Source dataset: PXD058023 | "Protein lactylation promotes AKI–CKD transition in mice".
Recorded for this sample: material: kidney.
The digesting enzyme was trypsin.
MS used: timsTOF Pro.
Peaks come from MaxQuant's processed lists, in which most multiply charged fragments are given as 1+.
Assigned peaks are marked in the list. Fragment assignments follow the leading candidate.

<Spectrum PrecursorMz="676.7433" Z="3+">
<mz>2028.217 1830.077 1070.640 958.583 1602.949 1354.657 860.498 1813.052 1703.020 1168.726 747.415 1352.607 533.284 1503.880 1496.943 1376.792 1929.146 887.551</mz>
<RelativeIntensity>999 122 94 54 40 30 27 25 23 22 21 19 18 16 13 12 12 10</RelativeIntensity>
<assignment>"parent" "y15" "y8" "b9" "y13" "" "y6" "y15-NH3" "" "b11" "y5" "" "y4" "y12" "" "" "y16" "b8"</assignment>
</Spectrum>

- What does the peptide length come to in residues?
  17 amino acid residues.

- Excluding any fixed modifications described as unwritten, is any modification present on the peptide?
  Yes. On the peptide: hydroxyisobutyrylation on K13.

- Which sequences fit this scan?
  - VVQVVKPHAPLIK[hydroxyisobutyryl]FPNR	0.90

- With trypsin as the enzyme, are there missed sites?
  Missed sites: 0.

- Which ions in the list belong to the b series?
  b8, b9 and b11.

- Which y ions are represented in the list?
  y4, y5, y6, y8, y12, y13, y15 and y16.

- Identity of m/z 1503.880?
  For m/z 1503.880, the assignment is y12: the last 12 residues (KPHAPLIKFPNR), charge 1+.